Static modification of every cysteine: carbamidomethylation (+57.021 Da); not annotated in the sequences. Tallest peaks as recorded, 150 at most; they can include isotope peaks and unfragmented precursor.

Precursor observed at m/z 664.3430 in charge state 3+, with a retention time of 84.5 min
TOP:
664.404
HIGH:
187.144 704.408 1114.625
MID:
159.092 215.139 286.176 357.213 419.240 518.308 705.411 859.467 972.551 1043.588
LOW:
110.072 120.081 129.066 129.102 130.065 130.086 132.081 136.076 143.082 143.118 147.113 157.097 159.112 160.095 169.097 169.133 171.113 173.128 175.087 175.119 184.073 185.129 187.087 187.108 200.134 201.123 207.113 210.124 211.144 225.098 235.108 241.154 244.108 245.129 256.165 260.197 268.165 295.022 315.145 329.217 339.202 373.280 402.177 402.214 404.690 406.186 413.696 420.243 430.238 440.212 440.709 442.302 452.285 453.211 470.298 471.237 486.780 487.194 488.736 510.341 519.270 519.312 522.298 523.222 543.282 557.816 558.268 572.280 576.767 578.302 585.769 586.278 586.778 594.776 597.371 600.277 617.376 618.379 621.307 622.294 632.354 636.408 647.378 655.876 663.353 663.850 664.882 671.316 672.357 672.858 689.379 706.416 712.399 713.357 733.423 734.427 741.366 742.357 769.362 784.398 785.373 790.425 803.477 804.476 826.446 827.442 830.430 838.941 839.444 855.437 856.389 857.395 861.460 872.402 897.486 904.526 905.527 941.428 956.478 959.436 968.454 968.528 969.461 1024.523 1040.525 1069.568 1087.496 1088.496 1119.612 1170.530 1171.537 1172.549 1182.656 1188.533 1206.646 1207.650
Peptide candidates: {"AGWSFVHSSQTVSVVPFR": "high, 99%"}
Modifications: none | Explained intensity: 29% | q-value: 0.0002 | Protein match: Dolichyl-diphosphooligosaccharide--protein glycosyltransferase subunit WBP1 (A0A0F7SIF1) | Position in protein: 412-429 | Protein's organism: Phaffia rhodozyma | Neutral mass: 1990.007 Da | Order not fixed by the main ion series: A1-G2, F5-V6, P16-F17
Assignments:
mz,ion
175.119,y1+
419.240,y3+
210.124,y3++
518.308,y4+
617.376,y5+
704.408,y6+
803.477,y7+
904.526,y8+
1119.612,y10+
1206.646,y11+
672.357,y12++
838.941,y15++
129.066,b2+
315.145,b3+
402.177,b4+
785.373,b7+
872.402,b8+
959.436,b9+
1087.496,b10+
1188.533,b11+
594.776,b11++
402.214,y3-NH3+
830.430,y15-NH3++
941.428,b9-H2O+
1170.530,b11-H2O+
585.769,b11-H2O++
471.237,internal SFVH
110.072,immonium H
120.081,immonium F
159.092,immonium W
160.095,immonium W isotope
420.243,y3+ isotope
519.312,y4+ isotope
618.379,y5+ isotope
672.858,y12++ isotope
705.411,y6+ isotope
706.416,y6+ 2nd isotope
804.476,y7+ isotope
839.444,y15++ isotope
905.527,y8+ isotope
1088.496,b10+ isotope
1171.537,b11-H2O+ isotope
1172.549,b11-H2O+ 2nd isotope
1207.650,y11+ isotope
Looks chimeric with: TLAALFDSHIIK/2 at m/z 664.88, with y1+ 147.113, b2+ 215.139, y2+ 260.197, b3+ 286.176, b4+ 357.213, y3+ 373.280, b5+ 470.298, y4+ 510.341, y5+ 597.371, y6+ 712.399, y7+ 859.467, b9+ 956.478, y8+ 972.551, y9+ 1043.588, b10+ 1069.568, y10+ 1114.625, b11+ 1182.656

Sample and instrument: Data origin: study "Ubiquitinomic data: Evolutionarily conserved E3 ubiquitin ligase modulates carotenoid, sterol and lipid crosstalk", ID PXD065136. Species sampled: Phaffia rhodozyma. Sample conditions: strain: CBS 6938; material: cells; time: 12 h culture; extract: K-ε-GG ubiquitin remnant peptide enrichment. Peptides were generated by digestion with trypsin. Instrument and fragmentation method: Q Exactive HF-X, HCD.